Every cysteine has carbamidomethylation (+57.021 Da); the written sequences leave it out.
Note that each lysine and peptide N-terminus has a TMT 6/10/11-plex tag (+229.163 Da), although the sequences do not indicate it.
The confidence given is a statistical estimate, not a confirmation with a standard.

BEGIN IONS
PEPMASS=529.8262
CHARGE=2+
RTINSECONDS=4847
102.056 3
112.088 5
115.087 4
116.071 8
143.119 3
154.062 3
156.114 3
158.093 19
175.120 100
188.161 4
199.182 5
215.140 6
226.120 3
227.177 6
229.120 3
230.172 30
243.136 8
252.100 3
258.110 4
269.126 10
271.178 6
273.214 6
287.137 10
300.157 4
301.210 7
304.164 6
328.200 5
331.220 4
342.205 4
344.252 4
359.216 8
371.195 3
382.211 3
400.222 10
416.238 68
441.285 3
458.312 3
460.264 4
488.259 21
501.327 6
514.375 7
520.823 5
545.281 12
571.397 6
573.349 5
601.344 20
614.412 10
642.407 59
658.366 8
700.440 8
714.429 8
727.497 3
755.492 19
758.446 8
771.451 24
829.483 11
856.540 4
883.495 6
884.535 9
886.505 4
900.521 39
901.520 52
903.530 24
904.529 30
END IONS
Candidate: EEILGLR (prob. 0.95); else EEILGIR (prob. 0.05)
Molecular formula: C44[13C]4H84N11[15N]O14; Calculated mass: 1057.6334 Da; Explained intensity: 38%; Backbone bonds with an ion: 6 of 6; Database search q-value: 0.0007; Observed mass: 1057.638 Da
Fragment assignments, taking the likeliest candidate: 175.120 y1; 230.172 whole tag; 771.451 b5; 488.259 b2; 601.344 b3; 158.093 y1-NH3; 884.535 b6; 714.429 b4; 700.440 y6; 359.216 b1; 571.397 y5; 271.178 y2-NH3; 328.200 y3-NH3; 573.349 a3; 520.823 parent-H2O(2+); 112.088 imm(R-NH3); 331.220 a1; 856.540 a6; 460.264 a2; 441.285 y4-NH3; 102.056 imm(E); 458.312 y4

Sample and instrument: Biological source: Desulfitobacterium hafniense DCB-2. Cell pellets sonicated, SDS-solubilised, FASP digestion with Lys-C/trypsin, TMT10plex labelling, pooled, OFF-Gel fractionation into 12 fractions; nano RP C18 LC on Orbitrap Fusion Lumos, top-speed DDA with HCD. Enzymatic digestion was performed using trypsin. The peptide ions were fragmented by HCD; the mass spectrometer was Orbitrap Fusion Lumos.